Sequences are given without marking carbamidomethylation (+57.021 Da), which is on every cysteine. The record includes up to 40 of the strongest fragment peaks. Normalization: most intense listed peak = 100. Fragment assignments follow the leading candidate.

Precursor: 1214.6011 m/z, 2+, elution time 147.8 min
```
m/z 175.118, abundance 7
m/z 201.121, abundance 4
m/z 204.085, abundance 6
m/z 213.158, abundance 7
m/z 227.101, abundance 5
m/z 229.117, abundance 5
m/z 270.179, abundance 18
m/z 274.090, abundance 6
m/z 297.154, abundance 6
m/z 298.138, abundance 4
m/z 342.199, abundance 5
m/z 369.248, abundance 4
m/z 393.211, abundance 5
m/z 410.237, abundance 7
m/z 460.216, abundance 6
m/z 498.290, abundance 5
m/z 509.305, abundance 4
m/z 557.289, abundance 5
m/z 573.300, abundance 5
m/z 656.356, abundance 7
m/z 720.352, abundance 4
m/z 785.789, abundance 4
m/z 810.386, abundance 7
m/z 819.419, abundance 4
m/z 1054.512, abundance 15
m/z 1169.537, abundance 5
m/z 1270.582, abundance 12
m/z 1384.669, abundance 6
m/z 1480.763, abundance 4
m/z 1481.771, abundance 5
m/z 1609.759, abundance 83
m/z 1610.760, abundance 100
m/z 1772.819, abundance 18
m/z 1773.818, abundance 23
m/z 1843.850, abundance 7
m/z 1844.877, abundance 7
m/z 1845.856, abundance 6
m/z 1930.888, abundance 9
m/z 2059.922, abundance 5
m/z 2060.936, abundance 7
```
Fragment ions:
- y1, 175.12
- internal VE-CO, 201.12
- internal VL, 213.16
- internal PE, 227.10
- internal VE, 229.12
- b3, 270.18
- internal LVE, 342.20
- b4, 369.25
- b5, 498.29
- b7, 656.36
- y6, 810.39
- b8, 819.42
- y8, 1054.51
- y9, 1169.54
- y10, 1270.58
- y13, 1609.76
- y13 iso1, 1610.76
- y14, 1772.82
- y14 iso1, 1773.82
- y15, 1843.85
- y16, 1930.89
- y17, 2059.92
- y17 iso1, 2060.94
Proposed sequence: GVLVESAYPEITDMICTNIFR (0.99)
Mods: only the fixed ones
Theoretical neutral mass: 2427.1814 Da
Mass error: +2.6 ppm
Taxon: Sparus aurata
Precursor neutral mass: 2427.188 Da
Stretches of unproven order: G1-L3, P9-I11, M14-I15, C16-F20

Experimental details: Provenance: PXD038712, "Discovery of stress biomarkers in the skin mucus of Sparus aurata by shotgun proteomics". Sample organism: Sparus aurata. Recorded for this sample: material: skin mucus; treatment: hypoxia. Proteolysis was carried out with trypsin. Acquired on Q Exactive.